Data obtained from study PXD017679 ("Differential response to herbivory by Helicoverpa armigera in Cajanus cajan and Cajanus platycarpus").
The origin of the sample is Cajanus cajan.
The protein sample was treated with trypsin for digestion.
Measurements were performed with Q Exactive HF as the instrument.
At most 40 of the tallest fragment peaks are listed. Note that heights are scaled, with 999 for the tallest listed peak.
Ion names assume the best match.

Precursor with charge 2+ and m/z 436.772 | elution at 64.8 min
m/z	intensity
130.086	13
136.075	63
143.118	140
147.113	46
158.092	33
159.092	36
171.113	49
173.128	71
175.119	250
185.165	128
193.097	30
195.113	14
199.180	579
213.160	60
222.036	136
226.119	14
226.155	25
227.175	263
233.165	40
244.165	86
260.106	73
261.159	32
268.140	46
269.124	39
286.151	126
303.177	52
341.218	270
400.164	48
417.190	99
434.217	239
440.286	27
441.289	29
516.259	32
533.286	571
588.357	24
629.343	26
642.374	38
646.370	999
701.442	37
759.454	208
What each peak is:
158.092 → y1-NH3
175.119 → y1
185.165 → IV-CO internal
199.180 → a2
213.160 → IV internal
227.175 → b2
260.106 → MQ internal
286.151 → y2-NH3
303.177 → y2
417.190 → y3-NH3
434.217 → y3
516.259 → y4-NH3
533.286 → y4
629.343 → y5-NH3
646.370 → y5
759.454 → y6
Rank 1: LLIVMQR (confident)
PTMs: none
Share of listed intensity explained: 73%
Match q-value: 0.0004